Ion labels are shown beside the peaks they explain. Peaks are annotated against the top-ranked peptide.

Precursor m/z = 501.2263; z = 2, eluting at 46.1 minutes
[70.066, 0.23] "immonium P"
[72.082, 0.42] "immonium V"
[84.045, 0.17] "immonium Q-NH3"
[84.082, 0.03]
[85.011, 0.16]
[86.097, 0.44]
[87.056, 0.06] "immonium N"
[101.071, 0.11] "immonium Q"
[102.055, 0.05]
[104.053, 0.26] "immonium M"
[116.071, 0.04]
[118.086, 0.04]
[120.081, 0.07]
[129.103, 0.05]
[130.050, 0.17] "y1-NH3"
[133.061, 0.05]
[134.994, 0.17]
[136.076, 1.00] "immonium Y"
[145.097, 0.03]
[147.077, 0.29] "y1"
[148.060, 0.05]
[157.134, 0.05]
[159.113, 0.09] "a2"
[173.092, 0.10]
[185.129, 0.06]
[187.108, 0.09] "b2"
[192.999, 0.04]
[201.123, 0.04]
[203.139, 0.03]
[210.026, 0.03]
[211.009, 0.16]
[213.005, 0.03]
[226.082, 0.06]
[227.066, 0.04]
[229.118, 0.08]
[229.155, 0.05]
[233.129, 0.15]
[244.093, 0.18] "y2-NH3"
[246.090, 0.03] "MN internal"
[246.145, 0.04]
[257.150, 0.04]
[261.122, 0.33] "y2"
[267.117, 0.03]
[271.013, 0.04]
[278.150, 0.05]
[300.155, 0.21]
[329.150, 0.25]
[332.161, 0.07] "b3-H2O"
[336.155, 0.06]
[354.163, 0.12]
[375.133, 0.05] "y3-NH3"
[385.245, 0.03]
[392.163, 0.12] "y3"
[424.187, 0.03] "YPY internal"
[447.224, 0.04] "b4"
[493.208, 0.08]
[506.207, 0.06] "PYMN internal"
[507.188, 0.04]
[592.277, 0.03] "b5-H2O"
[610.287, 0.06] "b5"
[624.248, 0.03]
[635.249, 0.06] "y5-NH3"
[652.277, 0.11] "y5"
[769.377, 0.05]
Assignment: VSYPYMNQ
Conf.: 99%
PTMs: none; Share of listed intensity explained: 56%; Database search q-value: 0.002; Taxon: Tenebrio molitor

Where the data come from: Derived from Tenebrio molitor. Peptidomic survey of neuropeptides, neuropeptide-like peptides and protein hormones in the central nervous system of the mealworm beetle, combining transcriptome-based precursor prediction with mass spectrometry. This deposited run is a nanoLC-MS/MS analysis of a nervous tissue extract for peptide identification, without experimental groups. No protease digestion was performed before the peptides were measured. Instrument for these spectra: Q Exactive.